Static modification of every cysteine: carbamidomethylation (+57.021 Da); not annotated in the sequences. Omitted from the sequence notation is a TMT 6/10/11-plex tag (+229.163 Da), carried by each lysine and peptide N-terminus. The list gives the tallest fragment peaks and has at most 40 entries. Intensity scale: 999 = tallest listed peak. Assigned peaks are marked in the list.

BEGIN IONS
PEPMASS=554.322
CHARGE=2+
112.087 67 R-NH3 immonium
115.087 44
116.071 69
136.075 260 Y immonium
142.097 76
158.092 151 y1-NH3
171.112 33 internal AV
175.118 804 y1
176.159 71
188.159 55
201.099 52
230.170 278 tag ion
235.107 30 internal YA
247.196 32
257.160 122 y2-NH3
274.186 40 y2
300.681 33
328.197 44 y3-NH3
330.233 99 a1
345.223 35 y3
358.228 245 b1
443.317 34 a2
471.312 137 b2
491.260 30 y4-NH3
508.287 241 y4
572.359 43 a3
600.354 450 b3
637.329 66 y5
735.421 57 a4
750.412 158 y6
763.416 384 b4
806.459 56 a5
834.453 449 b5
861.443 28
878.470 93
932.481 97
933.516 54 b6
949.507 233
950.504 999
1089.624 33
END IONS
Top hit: QIEYAVR 99%
Mods: only the fixed ones
Backbone bonds with an ion: 6 of 6
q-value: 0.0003
From protein: alanine transaminase (NEMVEDRAFT_v1g236165, A7T0S1)
Species: Nematostella vectensis

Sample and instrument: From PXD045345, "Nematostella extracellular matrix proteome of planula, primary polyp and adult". The sample is from Nematostella vectensis. Sample details: material: decellularized mesoglea (extracellular matrix). The peptides result from digestion with trypsin. MS/MS acquired on Q Exactive.